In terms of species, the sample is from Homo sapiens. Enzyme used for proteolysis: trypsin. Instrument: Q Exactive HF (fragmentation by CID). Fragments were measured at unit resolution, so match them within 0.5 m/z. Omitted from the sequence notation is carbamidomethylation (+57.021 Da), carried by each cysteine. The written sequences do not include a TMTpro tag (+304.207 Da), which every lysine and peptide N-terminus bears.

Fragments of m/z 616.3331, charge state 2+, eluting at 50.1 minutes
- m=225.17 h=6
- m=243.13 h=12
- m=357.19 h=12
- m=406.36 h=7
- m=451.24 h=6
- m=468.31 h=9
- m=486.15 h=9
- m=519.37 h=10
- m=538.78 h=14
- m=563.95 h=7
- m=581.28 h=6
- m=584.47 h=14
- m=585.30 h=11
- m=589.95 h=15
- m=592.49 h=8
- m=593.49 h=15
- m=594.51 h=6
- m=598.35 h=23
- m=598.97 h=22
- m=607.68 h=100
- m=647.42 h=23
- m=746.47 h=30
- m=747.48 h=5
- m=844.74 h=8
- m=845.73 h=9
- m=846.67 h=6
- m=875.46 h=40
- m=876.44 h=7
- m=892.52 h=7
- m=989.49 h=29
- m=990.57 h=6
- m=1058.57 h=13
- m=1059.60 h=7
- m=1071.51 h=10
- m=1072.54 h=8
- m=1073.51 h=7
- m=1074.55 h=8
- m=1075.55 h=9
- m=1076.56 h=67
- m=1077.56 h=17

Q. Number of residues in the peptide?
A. It contains 8 residues.

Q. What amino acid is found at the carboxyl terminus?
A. Histidine, written H.

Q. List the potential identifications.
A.
1. TIQVENSH, probability 99%

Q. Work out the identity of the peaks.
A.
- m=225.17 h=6 y(2)-H2O+
- m=243.13 h=12 y(2)+
- m=357.19 h=12 y(3)+
- m=406.36 h=7 b(1)+
- m=451.24 h=6 ?
- m=468.31 h=9 ?
- m=486.15 h=9 y(4)+
- m=519.37 h=10 b(2)+
- m=538.78 h=14 ?
- m=563.95 h=7 ?
- m=581.28 h=6 ?
- m=584.47 h=14 ?
- m=585.30 h=11 y(5)+
- m=589.95 h=15 ?
- m=592.49 h=8 ?
- m=593.49 h=15 ?
- m=594.51 h=6 ?
- m=598.35 h=23 ?
- m=598.97 h=22 ?
- m=607.68 h=100 precursor-H2O++
- m=647.42 h=23 b(3)+
- m=746.47 h=30 b(4)+
- m=747.48 h=5 b(4)+ 13C
- m=844.74 h=8 ?
- m=845.73 h=9 ?
- m=846.67 h=6 ?
- m=875.46 h=40 b(5)+
- m=876.44 h=7 b(5)+ 13C
- m=892.52 h=7 ?
- m=989.49 h=29 b(6)+
- m=990.57 h=6 b(6)+ 13C
- m=1058.57 h=13 b(7)-H2O+
- m=1059.60 h=7 ?
- m=1071.51 h=10 ?
- m=1072.54 h=8 ?
- m=1073.51 h=7 ?
- m=1074.55 h=8 ?
- m=1075.55 h=9 ?
- m=1076.56 h=67 b(7)+
- m=1077.56 h=17 b(7)+ 13C

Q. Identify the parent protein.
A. Acetyl-CoA carboxylase 1 (ACACA, Q13085), residues 1838 to 1845.

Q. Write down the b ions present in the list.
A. b1, b2, b3, b4, b5, b6 and b7.

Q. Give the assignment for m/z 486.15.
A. For m/z 486.15, the assignment is y(4)+: the last 4 residues (ENSH), charge 1+.